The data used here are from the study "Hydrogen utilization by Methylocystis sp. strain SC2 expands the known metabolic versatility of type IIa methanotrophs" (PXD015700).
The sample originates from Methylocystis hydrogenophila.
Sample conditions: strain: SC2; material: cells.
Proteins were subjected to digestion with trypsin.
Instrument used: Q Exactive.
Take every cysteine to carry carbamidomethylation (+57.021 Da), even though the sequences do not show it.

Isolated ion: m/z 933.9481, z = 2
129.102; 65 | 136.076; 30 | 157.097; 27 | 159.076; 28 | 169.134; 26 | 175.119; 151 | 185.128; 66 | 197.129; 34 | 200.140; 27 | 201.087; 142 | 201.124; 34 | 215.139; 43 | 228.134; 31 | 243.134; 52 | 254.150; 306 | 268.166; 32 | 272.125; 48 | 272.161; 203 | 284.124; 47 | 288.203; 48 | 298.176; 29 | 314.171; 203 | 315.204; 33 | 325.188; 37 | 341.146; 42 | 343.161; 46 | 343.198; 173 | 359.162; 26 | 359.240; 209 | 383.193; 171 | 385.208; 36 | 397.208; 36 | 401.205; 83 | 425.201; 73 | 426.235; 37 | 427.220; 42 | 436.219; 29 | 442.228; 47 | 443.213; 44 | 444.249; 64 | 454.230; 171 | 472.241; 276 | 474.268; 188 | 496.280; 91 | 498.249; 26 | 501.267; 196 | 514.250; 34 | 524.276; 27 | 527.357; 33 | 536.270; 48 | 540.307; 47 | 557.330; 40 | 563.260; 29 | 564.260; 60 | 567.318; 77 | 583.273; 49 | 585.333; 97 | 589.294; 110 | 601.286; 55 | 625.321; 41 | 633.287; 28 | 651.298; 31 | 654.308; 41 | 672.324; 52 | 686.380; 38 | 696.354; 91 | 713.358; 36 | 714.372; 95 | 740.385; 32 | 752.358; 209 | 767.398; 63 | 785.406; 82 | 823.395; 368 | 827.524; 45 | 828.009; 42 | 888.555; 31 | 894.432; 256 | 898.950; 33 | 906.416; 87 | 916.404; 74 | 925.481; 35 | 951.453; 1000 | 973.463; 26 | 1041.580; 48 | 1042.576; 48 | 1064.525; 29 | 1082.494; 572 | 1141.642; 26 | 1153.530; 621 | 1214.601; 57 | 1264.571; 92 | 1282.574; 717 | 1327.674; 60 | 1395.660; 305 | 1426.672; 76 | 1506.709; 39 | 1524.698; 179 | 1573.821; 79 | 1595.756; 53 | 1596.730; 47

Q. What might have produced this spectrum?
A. ASLAEIEAMGAAYDDALR, 0.99

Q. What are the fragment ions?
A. 136.08 immonium Y, 159.08 b2, 175.12 y1, 185.13 int(LA), 201.09 int(AE), 201.12 int(SL), 215.14 int(EI-CO), 243.13 int(EI), 254.15 b3-H2O, 272.16 b3, 288.20 y2, 314.17 int(LAE), 315.20 a4, 325.19 b4-H2O, 343.20 b4, 359.24 y3, 401.21 int(SLAE), 443.21 int(AEIE), 444.25 a5, 454.23 b5-H2O, 472.24 b5, 474.27 y4, 567.32 b6-H2O, 589.29 y5, 696.35 b7-H2O, 714.37 b7, 752.36 y6, 767.40 b8-H2O, 785.41 b8, 823.40 y7, 894.43 y8, 951.45 y9, 973.46 b10, 1082.49 y10, 1153.53 y11, 1264.57 y12-H2O, 1282.57 y12, 1395.66 y13, 1524.70 y14

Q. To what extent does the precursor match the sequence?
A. theoretical_mz=933.9487; error=-0.7 ppm.